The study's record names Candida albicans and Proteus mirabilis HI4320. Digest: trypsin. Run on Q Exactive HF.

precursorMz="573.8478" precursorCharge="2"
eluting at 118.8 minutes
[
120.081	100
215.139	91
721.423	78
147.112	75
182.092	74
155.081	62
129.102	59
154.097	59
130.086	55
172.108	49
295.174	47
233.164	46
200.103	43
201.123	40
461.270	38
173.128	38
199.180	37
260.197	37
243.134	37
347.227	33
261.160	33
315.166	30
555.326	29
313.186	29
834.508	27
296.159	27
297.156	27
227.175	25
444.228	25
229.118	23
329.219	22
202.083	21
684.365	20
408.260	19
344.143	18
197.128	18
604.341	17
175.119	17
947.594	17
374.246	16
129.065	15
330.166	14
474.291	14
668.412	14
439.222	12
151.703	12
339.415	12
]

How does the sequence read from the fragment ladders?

Given a precursor m/z of 573.8478 and a charge of 2+, the neutral mass equals 1145.681 Da.

Take water plus a proton (19.018) as the start and read the y series from the C-terminus:
y1 147.112: +128.094 = K
y2 260.197: +113.085 = L/I
y3 347.227: +87.030 = S
y4 461.270: +114.043 = N
y6 721.423: +260.153 = a gap that may be F + L/I (this step gives no order)
y7 834.508: +113.085 = L/I
y8 947.594: +113.086 = L/I
Interval from the last y ion to the full peptide (MH+): 199.09 = a gap that may be A + Q (this step gives no order)

b ladder, read from the N-terminal end, beginning with a proton (1.007):
b2 200.103: +199.096 = a gap that may be A + Q (this step gives no order)
b3 313.186: +113.083 = L/I

Result: [gap 199.096]LL[gap 260.153]NSLK, incomplete where a mass is shown. L stands for leucine or isoleucine, which have the same mass.

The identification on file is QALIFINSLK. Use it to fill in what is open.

199.096 Da is QA, whose residues add up to 199.096.
260.153 Da is FI, whose residues add up to 260.152.
Total: 1145.681 Da calculated, 1145.681 Da from the precursor.

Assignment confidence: 0.99
Explained peaks:
120.081 imm(F)
129.102 y1-H2O
130.086 y1-NH3
147.112 y1
172.108 a2
173.128 int. SL-CO
182.092 b2-H2O
199.180 int. LI-CO
200.103 b2
201.123 int. SL
202.083 int. NS
227.175 int. LI
233.164 int. IF-CO
260.197 y2
261.160 int. IF
295.174 b3-H2O
296.159 b3-NH3
297.156 int. INS-H2O
313.186 b3
315.166 int. INS
329.219 y3-H2O
347.227 y3
374.246 int. LIF
408.260 b4-H2O
461.270 y4
555.326 b5-H2O
668.412 b6-H2O
721.423 y6
834.508 y7
947.594 y8